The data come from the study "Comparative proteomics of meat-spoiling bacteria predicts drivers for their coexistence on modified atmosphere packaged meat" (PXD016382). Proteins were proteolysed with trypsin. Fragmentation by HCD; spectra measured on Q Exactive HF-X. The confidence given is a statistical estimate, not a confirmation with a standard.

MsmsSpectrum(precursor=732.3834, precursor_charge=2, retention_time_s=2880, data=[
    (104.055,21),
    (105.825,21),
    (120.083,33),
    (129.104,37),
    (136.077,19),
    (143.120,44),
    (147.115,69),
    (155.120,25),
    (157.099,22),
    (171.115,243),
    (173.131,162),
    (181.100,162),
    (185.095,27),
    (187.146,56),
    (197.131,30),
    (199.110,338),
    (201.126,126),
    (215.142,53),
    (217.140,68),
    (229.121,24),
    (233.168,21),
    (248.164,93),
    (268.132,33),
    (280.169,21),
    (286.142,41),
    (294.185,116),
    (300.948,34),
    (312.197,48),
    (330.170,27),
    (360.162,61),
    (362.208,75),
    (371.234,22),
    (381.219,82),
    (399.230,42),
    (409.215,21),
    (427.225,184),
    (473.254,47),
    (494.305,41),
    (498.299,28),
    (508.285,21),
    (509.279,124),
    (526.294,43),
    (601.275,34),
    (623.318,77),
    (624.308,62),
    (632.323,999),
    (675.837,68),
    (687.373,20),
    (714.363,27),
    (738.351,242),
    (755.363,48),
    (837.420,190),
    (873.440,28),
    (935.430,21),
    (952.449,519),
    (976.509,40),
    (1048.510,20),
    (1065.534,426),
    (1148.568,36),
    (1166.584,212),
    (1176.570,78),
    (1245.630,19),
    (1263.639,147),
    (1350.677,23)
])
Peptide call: LSPTIDVNDFNTK 99%
Mods: none; Calculated mass: 1462.7304 Da; Precursor error: +14.9 ppm; Cleavages seen: 12 of 12; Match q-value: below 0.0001
Ions assigned: imm(F) (120.083), y1-H2O (129.104), y1 (147.115), internal SP-CO (157.099), internal PT-CO (171.115), a2 (173.131), internal PT-H2O (181.100), internal SP (185.095), internal TI-CO (187.146), internal TI-H2O (197.131), internal PT (199.110), b2 (201.126), internal TI (215.142), internal ID (229.121), y2 (248.164), internal SPT-H2O (268.132), b3-H2O (280.169), internal SPT (286.142), internal PTI-H2O (294.185), internal PTI (312.197), internal TID (330.170), y3 (362.208), a4 (371.234), b4-H2O (381.219), b4 (399.230), internal PTID (427.225), b5-H2O (494.305), y4 (509.279), internal PTIDV (526.294), y11-H2O++ (623.318), y5 (624.308), y11++ (632.323), y12++ (675.837), y6 (738.351), y7 (837.420), y8-NH3 (935.430), y8 (952.449), y9-NH3 (1048.510), y9 (1065.534), y10-H2O (1148.568), y10 (1166.584), y11-H2O (1245.630), y11 (1263.639), y12 (1350.677)